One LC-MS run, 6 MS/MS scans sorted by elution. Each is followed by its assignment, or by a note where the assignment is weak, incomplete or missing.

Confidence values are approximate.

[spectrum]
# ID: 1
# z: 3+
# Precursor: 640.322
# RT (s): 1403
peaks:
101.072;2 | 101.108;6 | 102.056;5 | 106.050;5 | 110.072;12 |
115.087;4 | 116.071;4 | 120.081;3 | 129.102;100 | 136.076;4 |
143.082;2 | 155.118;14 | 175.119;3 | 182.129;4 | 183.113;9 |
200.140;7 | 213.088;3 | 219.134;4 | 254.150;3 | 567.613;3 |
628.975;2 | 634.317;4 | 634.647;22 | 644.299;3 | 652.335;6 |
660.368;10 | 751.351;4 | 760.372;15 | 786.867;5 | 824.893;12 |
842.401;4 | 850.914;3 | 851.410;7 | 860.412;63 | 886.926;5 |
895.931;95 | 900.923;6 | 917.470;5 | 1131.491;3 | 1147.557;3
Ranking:
#1 KAAESERTEAADRVGELS (firm)
Molecular formula: C77H131N25O32
What each peak is: a1 = 101.11; E immonium = 102.06; y1 = 106.05; int(AA-CO) = 115.09; int(AA) = 143.08; b2-H2O = 182.13; b2-NH3 = 183.11; b2 = 200.14; y2 = 219.13; b3-NH3 = 254.15; parent-H2O(3+) = 634.32; parent-NH3(3+) = 634.65; y12(2+) = 652.34; y6 = 660.37; y14(2+) = 760.37; y15(2+) = 824.89; b16-NH3(2+) = 842.40; b16(2+) = 850.91; y16-H2O(2+) = 851.41; y16(2+) = 860.41; y17-H2O(2+) = 886.93; y17(2+) = 895.93; y9 = 917.47; y11 = 1147.56

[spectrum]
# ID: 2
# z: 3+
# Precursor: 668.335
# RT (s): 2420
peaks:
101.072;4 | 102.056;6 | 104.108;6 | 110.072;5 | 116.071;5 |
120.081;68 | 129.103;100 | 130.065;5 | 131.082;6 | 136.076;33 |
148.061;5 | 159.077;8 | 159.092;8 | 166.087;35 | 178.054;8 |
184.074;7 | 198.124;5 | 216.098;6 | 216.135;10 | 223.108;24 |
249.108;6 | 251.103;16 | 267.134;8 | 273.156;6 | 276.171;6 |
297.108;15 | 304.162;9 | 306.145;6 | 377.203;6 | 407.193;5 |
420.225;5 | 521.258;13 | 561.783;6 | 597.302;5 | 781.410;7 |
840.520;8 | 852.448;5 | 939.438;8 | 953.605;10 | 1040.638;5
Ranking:
#1 KYDWKDSNLALFGSKTE selected as M+1 (fair)
#2 KYDWKDSN(+0.98)LALFGSKTE (speculative)
A deamidated peptide is hard to tell from a heavier isotope of the unmodified one.
What each peak is for the leading candidate: E immonium = 102.06; F immonium = 120.08; Y immonium = 136.08; y1 = 148.06; W immonium = 159.09; y2 = 249.11; int(GSK) = 273.16; y3 = 377.20; b3 = 407.19; int(FGSK) = 420.23; y5 = 521.26; y7 = 781.41; y8 = 852.45

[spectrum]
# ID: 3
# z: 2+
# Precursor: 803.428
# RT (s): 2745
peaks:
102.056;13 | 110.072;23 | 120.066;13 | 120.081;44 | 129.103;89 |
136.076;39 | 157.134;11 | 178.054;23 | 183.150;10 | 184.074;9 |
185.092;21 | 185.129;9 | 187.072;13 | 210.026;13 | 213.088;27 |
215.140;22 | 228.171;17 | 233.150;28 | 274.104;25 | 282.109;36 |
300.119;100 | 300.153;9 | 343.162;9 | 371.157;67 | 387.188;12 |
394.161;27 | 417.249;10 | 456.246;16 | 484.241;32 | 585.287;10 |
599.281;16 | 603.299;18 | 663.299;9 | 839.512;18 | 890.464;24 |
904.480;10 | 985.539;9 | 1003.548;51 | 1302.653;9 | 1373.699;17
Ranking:
#1 VKLFESGELPSDALT (good)
Molecular formula: C72H116N16O25
What each peak is: y1-H2O = 102.06; y1 = 120.07; F immonium = 120.08; y2-H2O = 215.14; b2 = 228.17; y2 = 233.15; int(ESG) = 274.10; int(PSD-H2O) = 282.11; int(PSD) = 300.12; int(GEL) = 300.15; int(PSDA) = 371.16; int(SGEL) = 387.19; int(PSDAL) = 484.24; y6-H2O = 585.29; y6 = 603.30; b8 = 890.46; b9-H2O = 985.54; b9 = 1003.55; b12 = 1302.65; b13 = 1373.70

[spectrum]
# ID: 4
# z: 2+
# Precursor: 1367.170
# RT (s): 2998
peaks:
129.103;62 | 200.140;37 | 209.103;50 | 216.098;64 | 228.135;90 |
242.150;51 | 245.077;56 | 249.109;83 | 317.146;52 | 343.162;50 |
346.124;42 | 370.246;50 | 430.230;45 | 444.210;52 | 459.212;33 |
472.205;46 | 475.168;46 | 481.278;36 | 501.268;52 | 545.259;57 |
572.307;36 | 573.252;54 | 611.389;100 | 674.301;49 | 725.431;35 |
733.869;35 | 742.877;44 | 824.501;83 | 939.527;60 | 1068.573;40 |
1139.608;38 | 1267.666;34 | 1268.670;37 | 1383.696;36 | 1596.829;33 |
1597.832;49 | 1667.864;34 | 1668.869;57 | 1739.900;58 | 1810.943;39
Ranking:
#1 KQLQINVDEAQDTLAAATTNLDETE selected as M+2 (fair)
#2 KQLQINVDEAQDTLAAATTN(+0.98)LDETE selected as M+1 (speculative)
A deamidated peptide is hard to tell from a heavier isotope of the unmodified one.
What each peak is for the leading candidate: y2 = 249.11; int(TTN) = 317.15; int(NLD) = 343.16; int(DET) = 346.12; b3 = 370.25; int(TTNL) = 430.23; int(TNLD) = 444.21; int(LDET) = 459.21; int(NLDE) = 472.21; y4-H2O = 475.17; b4-NH3 = 481.28; b5 = 611.39; b6 = 725.43; b7 = 824.50; b8 = 939.53; b9 = 1068.57; b10 = 1139.61; b11 = 1267.67; b11 isotope = 1268.67; b14 = 1596.83; b14 isotope = 1597.83; b15 = 1667.86; b15 isotope = 1668.87

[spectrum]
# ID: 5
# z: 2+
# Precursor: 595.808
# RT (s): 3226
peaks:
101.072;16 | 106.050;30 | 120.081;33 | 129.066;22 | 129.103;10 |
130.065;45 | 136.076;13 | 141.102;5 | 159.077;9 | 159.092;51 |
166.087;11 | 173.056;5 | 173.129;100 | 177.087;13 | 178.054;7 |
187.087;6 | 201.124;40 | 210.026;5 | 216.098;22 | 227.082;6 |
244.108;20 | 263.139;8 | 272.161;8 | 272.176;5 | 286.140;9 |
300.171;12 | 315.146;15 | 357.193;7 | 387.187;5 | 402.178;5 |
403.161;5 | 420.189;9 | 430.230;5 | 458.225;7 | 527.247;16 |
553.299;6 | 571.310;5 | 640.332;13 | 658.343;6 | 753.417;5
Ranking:
#1 SIATDGLLWGAS (firm)
Molecular formula: C53H83N13O18
What each peak is: int(GA-CO) = 101.07; y1 = 106.05; int(GA) = 129.07; y2-H2O = 159.08; W immonium = 159.09; int(DG) = 173.06; a2 = 173.13; y2 = 177.09; b2 = 201.12; y3-H2O = 216.10; int(WG) = 244.11; b3 = 272.16; int(LW-CO) = 272.18; int(DGL) = 286.14; int(LW) = 300.17; int(WGA) = 315.15; int(LWG) = 357.19; int(TDGL) = 387.19; y4-H2O = 402.18; y4 = 420.19; b6-H2O = 527.25; b7-H2O = 640.33; b7 = 658.34; b8-H2O = 753.42

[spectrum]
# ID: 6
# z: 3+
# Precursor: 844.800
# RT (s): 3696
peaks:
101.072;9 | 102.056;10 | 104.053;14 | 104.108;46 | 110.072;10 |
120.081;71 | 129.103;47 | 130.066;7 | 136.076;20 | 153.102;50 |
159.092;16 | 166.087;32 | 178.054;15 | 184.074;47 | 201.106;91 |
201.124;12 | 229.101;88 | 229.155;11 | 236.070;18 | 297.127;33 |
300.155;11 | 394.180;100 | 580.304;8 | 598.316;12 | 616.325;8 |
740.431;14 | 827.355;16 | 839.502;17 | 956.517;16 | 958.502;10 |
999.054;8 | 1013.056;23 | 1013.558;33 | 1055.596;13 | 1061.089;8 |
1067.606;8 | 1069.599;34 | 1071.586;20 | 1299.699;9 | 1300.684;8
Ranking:
#1 KIGELAQVVEPEFVRSELLPMF selected as M+1 (good)
Molecular formula: C117H187N27O33S
What each peak is: Q immonium = 101.07; E immonium = 102.06; M immonium = 104.05; F immonium = 120.08; y1 = 166.09; y2 = 297.13; int(IGE) = 300.16; y3 = 394.18; b7 = 740.43; b8 = 839.50; b17(2+) = 956.52; b18(2+) = 1013.06; b18(2+) isotope = 1013.56; b19-NH3(2+) = 1061.09; b10 = 1067.61; b19(2+) = 1069.60

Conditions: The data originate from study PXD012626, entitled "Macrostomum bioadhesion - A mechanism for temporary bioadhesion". Sample from Macrostomum lignano. The sample: strain: DV1; material: tail tissue; extract: deglycosylated. The enzyme used for digestion was Lys-N. Run on Q Exactive, fragmented with HCD.